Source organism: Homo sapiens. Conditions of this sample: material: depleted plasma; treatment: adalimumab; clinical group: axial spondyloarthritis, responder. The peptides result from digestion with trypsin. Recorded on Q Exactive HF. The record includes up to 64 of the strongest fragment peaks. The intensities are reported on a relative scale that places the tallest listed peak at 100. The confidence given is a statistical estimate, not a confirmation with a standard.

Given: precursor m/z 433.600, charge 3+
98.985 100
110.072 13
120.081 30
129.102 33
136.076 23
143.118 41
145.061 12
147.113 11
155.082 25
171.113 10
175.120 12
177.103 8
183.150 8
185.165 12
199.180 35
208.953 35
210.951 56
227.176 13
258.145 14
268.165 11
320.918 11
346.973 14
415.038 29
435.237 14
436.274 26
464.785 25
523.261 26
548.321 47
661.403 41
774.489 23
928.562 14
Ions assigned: 129.102 (y1-H2O); 145.061 (b2); 147.113 (y1); 258.145 (b3); 268.165 (int(IGP)); 435.237 (y3); 436.274 (y7++); 464.785 (y8++); 548.321 (y4); 661.403 (y5); 774.489 (y6); 928.562 (y8)
Top hit: SGLIGPLIIC[Carbamidomethyl]KK
Est. probability: 0.50
Other candidates: SGLIGPLLIC[Carbamidomethyl]KK - 0.50
Leucine and isoleucine cannot be told apart here.
Measured neutral mass: 1297.778 Da